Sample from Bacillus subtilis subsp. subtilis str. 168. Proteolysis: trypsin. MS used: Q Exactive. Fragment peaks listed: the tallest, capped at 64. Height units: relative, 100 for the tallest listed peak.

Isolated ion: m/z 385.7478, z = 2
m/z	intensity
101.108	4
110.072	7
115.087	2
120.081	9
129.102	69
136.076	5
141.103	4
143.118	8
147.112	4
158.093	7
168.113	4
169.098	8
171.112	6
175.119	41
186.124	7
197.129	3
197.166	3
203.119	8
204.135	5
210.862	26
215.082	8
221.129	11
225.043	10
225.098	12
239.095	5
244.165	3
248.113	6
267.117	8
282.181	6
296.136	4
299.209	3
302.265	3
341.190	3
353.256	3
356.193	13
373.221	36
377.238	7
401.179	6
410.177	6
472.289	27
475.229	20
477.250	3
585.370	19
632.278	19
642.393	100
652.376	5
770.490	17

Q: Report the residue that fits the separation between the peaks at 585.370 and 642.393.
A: The peaks are 57.023 apart, matching glycine (G) with residue mass 57.021.

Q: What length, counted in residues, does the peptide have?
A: The peptide has 7 residues.

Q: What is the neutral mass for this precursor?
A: 769.481 Da, the result of (m/z minus 1.00728) times 2.

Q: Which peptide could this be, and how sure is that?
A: KGIVPTR
Estimated probability: 99%
Lower-ranked matches: nothing close

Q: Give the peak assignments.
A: 101.108: a1, 143.118: int. GI-CO, 158.093: y1-NH3, 168.113: b2-H2O, 169.098: b2-NH3, 171.112: int. GI, 175.119: y1, 186.124: b2, 197.129: int. VP, 282.181: b3-NH3, 299.209: b3, 356.193: y3-NH3, 373.221: y3, 377.238: prec-NH3 2+, 472.289: y4, 585.370: y5, 642.393: y6, 770.490: prec

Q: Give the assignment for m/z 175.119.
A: Ion y1 is the peak at m/z 175.119: the last residue (R), charge 1+.